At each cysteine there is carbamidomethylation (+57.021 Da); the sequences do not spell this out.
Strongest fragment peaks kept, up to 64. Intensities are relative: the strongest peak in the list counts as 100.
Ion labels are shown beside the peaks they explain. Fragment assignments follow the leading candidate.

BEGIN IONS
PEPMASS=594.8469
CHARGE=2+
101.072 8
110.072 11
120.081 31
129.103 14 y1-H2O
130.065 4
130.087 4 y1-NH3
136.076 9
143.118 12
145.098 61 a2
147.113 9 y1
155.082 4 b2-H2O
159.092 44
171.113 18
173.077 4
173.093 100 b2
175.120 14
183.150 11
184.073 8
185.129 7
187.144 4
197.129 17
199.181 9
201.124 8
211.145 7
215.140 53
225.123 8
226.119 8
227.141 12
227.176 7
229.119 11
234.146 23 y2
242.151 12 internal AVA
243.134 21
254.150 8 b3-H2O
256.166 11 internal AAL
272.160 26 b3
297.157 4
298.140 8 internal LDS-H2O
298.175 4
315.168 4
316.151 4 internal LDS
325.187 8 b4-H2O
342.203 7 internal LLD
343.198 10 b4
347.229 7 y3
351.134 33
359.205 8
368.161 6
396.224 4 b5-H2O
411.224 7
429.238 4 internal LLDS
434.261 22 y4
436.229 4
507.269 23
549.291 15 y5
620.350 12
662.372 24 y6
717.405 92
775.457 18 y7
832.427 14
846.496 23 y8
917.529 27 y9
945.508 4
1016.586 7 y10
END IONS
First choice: TAVAALLDSISK - near certain, 99%
Monoisotopic mass: 1187.6762 Da
Error: +2.6 ppm
Share of listed intensity explained: 45%
Source protein: Structural maintenance of chromosomes protein (NCU07554, Q7S024)
Measured neutral mass: 1187.679 Da
Order not fixed by the main ion series: T1-A2

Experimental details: The analysed material came from Neurospora crassa. Experimental condition: strain: FGSC 2489; genotype: wild type; medium: Vogel's salts, pre-grown on 2% sucrose; treatment: cellobiose; dose: 0.5%; time: 2 minute. Protein digestion was performed with trypsin. These spectra were measured on Q Exactive.